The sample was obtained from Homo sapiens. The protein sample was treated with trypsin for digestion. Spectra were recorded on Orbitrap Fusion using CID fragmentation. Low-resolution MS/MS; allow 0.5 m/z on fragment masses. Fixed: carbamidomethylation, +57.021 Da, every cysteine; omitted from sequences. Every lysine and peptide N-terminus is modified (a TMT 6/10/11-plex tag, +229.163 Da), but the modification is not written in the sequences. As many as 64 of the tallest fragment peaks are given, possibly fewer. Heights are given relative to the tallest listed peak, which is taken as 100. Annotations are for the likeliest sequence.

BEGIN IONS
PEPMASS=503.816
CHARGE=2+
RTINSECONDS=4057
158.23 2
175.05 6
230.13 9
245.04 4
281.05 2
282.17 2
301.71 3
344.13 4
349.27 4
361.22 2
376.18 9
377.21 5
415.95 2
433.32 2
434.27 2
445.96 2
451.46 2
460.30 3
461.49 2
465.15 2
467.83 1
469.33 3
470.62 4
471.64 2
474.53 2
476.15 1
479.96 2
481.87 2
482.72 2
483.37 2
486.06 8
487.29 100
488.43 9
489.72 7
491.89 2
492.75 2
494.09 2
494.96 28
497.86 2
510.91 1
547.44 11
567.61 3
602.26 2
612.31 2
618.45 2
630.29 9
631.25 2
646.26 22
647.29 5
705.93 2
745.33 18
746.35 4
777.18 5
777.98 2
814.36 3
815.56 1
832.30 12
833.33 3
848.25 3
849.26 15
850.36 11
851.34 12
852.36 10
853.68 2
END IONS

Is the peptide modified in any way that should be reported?
Modifications to report: none.

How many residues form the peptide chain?
It has 7 residues.

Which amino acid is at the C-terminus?
Arginine (R).

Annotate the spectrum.
175.05: y1, 460.30: y4, 630.29: y6, 547.44: b3, 646.26: b4, 745.33: b5, 832.30: b6, 245.04: y2-NH3, 344.13: y3-NH3, 814.36: b6-H2O, 349.27: a1, 494.96: p-H2O²⁺, 631.25: y6 13C, 647.29: b4 13C, 746.35: b5 13C, 815.56: b6-H2O 13C, 833.33: b6 13C

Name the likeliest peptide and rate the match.
- FGLVVSR	99%